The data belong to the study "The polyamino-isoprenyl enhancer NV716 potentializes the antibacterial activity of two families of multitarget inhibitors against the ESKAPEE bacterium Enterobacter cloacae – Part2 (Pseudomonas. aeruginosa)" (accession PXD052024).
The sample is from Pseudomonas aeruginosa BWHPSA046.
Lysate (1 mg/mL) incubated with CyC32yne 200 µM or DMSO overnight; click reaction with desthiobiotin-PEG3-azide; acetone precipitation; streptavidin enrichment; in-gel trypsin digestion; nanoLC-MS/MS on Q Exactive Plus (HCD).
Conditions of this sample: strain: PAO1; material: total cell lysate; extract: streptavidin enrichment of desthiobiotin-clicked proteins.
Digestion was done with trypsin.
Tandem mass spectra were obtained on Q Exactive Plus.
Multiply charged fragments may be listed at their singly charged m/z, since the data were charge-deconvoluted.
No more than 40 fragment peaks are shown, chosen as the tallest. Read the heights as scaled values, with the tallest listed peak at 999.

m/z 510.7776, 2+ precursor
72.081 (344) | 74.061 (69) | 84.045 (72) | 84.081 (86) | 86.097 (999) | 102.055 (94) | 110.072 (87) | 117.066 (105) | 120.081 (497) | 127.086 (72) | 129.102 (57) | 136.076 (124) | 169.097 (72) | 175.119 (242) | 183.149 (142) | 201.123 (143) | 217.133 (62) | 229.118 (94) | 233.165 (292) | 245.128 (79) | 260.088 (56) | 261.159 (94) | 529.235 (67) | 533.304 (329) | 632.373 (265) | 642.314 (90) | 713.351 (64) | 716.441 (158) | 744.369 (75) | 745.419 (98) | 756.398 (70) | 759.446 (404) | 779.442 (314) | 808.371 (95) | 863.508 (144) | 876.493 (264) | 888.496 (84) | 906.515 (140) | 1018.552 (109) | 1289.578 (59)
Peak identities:
* 175.119 = y1 +R
* 533.304 = y5
* 632.373 = y6 +V
* 779.442 = y7 +F
* 876.493 = y8 +P
* 117.066 = a1
* 201.123 = int. VT
* 217.133 = int. PF-CO
* 245.128 = int. PF
* 72.081 = immonium V
* 74.061 = immonium T
* 86.097 = immonium L/I
* 120.081 = immonium F
Proposed peptides:
1. (+57.02)-SPFVTSGLR (confidence 0.45)
2. (+57.02)-SPFVTSGIR (confidence 0.45)
Precursor neutral mass: 1019.541 Da